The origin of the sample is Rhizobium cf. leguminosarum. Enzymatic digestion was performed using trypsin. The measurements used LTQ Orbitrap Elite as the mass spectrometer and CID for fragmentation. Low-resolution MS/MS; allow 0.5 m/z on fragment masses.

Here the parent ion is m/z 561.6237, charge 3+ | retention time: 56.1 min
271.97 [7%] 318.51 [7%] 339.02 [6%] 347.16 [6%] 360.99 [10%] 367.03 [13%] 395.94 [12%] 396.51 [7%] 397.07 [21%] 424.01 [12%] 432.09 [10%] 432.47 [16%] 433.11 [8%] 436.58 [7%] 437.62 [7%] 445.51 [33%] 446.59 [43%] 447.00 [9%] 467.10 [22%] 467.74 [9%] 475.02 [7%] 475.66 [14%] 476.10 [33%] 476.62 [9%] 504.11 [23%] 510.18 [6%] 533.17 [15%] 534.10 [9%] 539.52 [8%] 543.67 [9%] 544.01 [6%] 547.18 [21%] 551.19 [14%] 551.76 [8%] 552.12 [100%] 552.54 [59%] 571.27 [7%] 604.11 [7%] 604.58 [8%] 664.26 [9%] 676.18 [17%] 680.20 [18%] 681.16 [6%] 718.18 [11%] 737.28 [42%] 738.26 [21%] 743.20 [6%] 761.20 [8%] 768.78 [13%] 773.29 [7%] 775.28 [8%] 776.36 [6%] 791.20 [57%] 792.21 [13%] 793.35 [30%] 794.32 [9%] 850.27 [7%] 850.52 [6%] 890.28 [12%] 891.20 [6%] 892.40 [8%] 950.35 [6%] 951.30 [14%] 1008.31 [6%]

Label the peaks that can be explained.
360.99 → y3 +LTK
476.10 → y4 +D
547.18 → y5 +A
676.18 → y6 +E
791.20 → y7 +D
890.28 → y8 +V
445.51 → y8²⁺
510.18 → y9²⁺ +E
339.02 → b4
551.19 → b6 +LV
664.26 → b7 +L
793.35 → b8 +E
397.07 → b8²⁺
892.40 → b9 +V
446.59 → b9²⁺
504.11 → b10²⁺ +D
604.11 → b12²⁺ +EA
718.18 → b14²⁺ +DL
768.78 → b15²⁺ +T
773.29 → y7-H2O
436.58 → y8-H2O²⁺
533.17 → b6-H2O
775.28 → b8-H2O
792.21 → y7 iso1
794.32 → b8 iso1
891.20 → y8 iso1

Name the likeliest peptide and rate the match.
GGSHLVLEVDEADLTK
Confidence in the match: 0.99

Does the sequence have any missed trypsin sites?
Missed sites: 0.

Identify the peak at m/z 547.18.
mz=547.18; ion=y5; description=the last 5 residues (ADLTK), charge 1+

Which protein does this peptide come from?
Multifunctional fusion protein (secF, A0A154IHG9, Rhizobium leguminosarum), residues 52 to 67 (not unique: other genes encoding it, 3).